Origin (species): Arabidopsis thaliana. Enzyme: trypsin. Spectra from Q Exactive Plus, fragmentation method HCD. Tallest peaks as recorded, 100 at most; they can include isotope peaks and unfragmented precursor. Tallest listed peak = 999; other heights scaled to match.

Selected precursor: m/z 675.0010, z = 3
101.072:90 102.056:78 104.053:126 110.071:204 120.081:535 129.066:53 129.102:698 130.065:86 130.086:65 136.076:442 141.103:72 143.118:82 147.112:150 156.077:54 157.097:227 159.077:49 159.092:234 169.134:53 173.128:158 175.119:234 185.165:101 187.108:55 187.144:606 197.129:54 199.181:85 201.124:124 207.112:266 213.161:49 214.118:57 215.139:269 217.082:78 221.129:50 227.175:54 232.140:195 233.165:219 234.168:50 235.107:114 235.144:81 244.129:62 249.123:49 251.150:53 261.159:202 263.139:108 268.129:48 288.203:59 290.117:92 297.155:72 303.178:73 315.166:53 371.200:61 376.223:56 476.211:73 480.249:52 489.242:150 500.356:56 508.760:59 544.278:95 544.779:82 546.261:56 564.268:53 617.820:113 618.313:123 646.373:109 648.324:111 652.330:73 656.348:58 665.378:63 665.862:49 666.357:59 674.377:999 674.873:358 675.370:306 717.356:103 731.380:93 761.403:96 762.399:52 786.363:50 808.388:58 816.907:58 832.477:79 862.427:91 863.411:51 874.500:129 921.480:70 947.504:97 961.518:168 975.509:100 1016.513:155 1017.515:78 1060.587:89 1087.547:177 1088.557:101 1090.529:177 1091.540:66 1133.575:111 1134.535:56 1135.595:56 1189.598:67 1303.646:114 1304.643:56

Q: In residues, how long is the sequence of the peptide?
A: 17 residues in total.

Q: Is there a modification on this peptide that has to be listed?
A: Yes, it bears a diglycine remnant of ubiquitin on K13.

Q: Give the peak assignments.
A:
175.119	y1
303.178	y2
489.242	y4
731.380	y5
862.427	y6
975.509	y7
1090.529	y8
1189.598	y9
1303.646	y10
652.330	y10++
816.907	y13++
157.097	b2
244.129	b3
808.388	y13-NH3++
129.102	a2
297.155	internal TVN-H2O
315.166	internal TVN
101.072	imm. Q
102.056	imm. E
104.053	imm. M
120.081	imm. F
1091.540	y8 isotope
1304.643	y10 isotope

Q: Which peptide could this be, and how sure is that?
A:
- GVSFETVNVDLMK[GG]GEQR - confident

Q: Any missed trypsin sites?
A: None were missed.

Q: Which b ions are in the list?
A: b2 and b3.

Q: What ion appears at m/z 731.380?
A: What appears at m/z 731.380 is y5, namely the last 5 residues (KGEQR), charge 1+.

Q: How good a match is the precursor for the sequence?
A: Expected m/z 675.0020; deviation -1.4 ppm.